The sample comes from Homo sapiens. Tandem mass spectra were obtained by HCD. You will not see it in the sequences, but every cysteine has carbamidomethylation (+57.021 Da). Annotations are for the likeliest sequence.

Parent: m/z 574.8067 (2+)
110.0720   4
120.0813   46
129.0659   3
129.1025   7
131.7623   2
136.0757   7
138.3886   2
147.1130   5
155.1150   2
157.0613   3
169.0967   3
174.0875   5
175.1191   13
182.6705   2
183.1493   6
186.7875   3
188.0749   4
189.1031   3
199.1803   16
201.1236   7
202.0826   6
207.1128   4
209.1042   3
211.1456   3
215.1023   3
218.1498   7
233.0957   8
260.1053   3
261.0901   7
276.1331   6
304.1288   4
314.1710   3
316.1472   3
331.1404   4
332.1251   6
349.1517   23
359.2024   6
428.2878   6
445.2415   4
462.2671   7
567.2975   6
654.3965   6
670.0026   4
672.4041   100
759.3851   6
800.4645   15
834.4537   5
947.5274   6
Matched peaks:
| m/z | ion |
|---|---|
| 672.40 | y6 |
| 120.08 | imm. F |
| 349.15 | b3 |
| 800.46 | y7 |
| 175.12 | y1 |
| 462.27 | y4 |
| 201.12 | internal IS |
| 947.53 | y8 |
| 654.40 | y6-H2O |
| 183.15 | internal PI-CO |
| 332.13 | b3-NH3 |
| 202.08 | b2 |
| 276.13 | internal FQ |
| 174.09 | a2 |
| 331.14 | b3-H2O |
| 445.24 | y4-NH3 |
| 211.15 | internal PI |
ID: NSFQPISSLR (80%)